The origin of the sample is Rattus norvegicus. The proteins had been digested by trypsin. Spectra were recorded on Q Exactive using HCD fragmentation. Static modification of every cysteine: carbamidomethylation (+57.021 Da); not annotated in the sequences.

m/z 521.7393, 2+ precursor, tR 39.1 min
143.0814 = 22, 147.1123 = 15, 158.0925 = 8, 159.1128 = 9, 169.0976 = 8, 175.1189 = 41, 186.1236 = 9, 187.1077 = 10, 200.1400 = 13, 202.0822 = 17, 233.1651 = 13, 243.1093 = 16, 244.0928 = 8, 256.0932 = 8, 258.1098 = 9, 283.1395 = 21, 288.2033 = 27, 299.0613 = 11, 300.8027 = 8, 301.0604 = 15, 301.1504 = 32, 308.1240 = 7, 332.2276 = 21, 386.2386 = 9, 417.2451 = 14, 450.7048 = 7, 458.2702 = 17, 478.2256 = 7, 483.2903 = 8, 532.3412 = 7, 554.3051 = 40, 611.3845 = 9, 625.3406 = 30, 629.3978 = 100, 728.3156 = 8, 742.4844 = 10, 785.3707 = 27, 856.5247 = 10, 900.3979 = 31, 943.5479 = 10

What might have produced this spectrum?
AADCAHELR
Confidence in the match: 0.99
Close rivals: none in contention

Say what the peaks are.
y1 175.12, y4 554.31, y7 900.40, y5 625.34, y6 785.37, y2 288.20, b2 143.08, y3 417.25, b3 258.11, y1-NH3 158.09, y7^2 450.70

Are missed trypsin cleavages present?
No site was missed.

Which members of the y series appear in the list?
y1, y2, y3, y4, y5, y6 and y7.